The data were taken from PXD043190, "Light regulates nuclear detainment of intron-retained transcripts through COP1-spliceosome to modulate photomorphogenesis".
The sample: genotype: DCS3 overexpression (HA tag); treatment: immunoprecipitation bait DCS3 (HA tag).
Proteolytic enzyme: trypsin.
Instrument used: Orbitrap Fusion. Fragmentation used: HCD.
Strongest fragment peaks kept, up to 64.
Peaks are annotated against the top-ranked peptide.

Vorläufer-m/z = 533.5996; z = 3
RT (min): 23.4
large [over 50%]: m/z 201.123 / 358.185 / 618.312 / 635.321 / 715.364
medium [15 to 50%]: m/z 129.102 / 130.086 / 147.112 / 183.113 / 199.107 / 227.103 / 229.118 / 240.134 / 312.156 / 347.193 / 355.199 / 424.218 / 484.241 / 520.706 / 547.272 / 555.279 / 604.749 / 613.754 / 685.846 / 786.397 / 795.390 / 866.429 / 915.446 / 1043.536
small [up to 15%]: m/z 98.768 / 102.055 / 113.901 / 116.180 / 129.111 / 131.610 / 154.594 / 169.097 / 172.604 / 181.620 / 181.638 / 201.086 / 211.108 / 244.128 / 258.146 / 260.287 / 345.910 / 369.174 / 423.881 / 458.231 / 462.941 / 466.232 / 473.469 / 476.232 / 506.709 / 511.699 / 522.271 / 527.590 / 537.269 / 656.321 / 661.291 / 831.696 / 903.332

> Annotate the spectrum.
147.11: y_1
347.19: y_3
476.23: y_4
547.27: y_5
618.31: y_6
715.36: y_7
358.19: y_7++
786.40: y_8
915.45: y_9
458.23: y_9++
1043.54: y_10
522.27: y_10++
635.32: y_12++
423.88: y_12+++
685.85: y_13++
229.12: b_2
129.10: y_1-H2O
130.09: y_1-NH3
258.15: y_2-H2O
211.11: b_2-H2O
312.16: b_3-H2O
795.39: b_7-H2O
866.43: b_8-H2O
102.06: a_1
201.12: a_2
527.59: parent-H2O+++
169.10: AP internal
199.11: TP internal
201.09: EA internal
227.10: PE internal
240.13: APA internal
355.20: PEK internal
369.17: EAPA internal
484.24: PEKE internal
555.28: PEKEA internal

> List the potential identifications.
1. EVTPEKEAPAAEAEK: 0.99